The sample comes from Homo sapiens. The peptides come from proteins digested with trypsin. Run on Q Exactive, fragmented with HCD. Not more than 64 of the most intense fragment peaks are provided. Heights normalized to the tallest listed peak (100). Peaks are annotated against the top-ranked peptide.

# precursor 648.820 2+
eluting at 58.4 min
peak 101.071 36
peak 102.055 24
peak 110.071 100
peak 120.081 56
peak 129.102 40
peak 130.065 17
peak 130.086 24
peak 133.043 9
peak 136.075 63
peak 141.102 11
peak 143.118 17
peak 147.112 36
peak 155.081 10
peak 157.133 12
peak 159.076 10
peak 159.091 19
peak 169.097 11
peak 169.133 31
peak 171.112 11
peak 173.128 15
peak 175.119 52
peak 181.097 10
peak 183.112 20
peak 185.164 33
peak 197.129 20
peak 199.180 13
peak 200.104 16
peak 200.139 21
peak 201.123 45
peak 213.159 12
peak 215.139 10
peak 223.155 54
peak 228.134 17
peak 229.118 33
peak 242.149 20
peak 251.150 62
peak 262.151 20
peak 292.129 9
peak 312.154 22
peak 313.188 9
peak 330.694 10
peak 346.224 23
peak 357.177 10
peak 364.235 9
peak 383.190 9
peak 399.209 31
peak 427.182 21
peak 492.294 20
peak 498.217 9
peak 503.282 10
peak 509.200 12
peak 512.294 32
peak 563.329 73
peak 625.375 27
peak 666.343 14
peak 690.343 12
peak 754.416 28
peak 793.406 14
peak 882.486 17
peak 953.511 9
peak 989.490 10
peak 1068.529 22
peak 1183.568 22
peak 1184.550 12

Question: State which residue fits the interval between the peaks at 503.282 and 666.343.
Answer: Measured gap 163.061 versus residue mass 163.063: a match to tyrosine (Y).

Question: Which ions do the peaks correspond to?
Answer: 102.055: immonium E | 129.102: y(1)-H2O | 130.086: y(1)-NH3 | 136.075: immonium Y | 147.112: y(1) | 201.123: a(2) | 229.118: b(2) | 503.282: y(4) | 666.343: y(5) | 1068.529: y(9)

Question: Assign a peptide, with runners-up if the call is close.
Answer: LDSSDIYNELK
Probability: 99%

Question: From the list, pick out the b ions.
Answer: b2.

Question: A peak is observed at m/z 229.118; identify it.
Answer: m/z 229.118 is identified as b(2), representing the first 2 residues (LD), charge 1+.

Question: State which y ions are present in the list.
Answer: y1, y4, y5 and y9.